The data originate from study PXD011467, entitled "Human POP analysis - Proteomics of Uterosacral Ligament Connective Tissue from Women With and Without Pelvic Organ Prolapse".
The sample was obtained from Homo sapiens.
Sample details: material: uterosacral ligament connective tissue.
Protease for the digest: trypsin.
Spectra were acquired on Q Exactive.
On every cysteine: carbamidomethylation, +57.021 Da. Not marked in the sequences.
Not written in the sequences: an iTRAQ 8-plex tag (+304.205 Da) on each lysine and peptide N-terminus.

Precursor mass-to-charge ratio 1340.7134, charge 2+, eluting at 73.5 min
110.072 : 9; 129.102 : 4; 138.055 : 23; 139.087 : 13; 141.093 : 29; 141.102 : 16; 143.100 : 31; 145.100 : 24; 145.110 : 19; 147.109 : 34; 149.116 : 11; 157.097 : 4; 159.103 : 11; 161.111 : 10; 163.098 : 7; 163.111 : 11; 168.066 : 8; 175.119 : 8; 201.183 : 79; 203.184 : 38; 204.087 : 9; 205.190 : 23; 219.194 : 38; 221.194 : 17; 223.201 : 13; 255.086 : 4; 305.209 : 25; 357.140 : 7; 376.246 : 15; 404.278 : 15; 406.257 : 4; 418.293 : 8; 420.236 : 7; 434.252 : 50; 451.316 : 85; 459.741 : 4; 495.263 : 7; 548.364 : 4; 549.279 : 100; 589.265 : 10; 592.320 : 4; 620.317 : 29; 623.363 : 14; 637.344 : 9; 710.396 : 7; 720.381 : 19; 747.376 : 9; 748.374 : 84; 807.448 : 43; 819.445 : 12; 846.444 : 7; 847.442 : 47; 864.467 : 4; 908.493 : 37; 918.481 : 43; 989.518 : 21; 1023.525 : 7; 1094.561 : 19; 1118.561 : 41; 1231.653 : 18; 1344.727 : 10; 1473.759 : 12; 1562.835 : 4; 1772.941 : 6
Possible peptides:
- EDAQVAAEILEIADTPSGDK (99%)
Monoisotopic mass: 2679.4064 Da
Intensity explained: 56%
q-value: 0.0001
Protein match: Annexin A6 (ANXA6, P08133)
Location: 521-540
Protein's organism: Homo sapiens
Neutral mass: 2679.412 Da
Annotation: {"305.209": "whole tag", "357.140": "PSGD internal", "406.257": "a1", "434.252": "b1", "451.316": "y1", "549.279": "b2", "592.320": "a3", "620.317": "b3", "623.363": "y3", "710.396": "y4", "720.381": "a4", "748.374": "b4", "807.448": "y5", "819.445": "a5", "846.444": "y13++", "847.442": "b5", "908.493": "y6", "918.481": "b6", "989.518": "b7", "1023.525": "y7", "1094.561": "y8", "1118.561": "b8", "1231.653": "b9", "1344.727": "b10", "1473.759": "b11", "1562.835": "y12"}